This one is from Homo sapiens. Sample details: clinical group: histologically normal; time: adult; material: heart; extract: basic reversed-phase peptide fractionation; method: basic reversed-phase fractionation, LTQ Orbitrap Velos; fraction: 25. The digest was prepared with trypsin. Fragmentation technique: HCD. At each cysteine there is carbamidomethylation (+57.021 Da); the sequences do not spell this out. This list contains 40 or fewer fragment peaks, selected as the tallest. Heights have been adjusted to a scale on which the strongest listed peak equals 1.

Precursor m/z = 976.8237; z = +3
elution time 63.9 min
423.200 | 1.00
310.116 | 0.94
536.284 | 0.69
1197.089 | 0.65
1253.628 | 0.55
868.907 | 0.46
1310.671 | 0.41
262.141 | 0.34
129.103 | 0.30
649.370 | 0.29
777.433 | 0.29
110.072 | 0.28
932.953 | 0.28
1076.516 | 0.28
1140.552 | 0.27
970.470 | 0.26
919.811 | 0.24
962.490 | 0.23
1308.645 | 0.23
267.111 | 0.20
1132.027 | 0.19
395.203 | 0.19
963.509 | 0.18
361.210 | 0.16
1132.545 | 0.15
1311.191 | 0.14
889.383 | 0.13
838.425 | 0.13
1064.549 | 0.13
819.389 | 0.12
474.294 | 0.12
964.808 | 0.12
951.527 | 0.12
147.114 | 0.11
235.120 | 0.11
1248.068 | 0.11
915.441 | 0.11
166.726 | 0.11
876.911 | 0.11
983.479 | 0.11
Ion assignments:
H immonium	110.072
y1-H2O	129.103
y1	147.114
y2	262.141
b2	310.116
y3	361.210
a3	395.203
b3	423.200
y4	474.294
b4	536.284
b5	649.370
b6	777.433
y16++	868.907
y17++	932.953
y8	951.527
b7	963.509
y18++	983.479
b8	1064.549
y19++	1076.516
y20-NH3++	1132.027
y20++	1140.552
y21++	1197.089
y22++	1253.628
y12	1308.645
Peptide matches: {"[Carbamyl]-EHIIIQWTKPESDGGNEISNYLVDK": 0.99}
Formula: C129H198N34O44
Calculated mass: 2927.4301 Da
Matched intensity: 75%
From protein: Titin (TTN, Q8WZ42)
Neutral mass: 2927.449 Da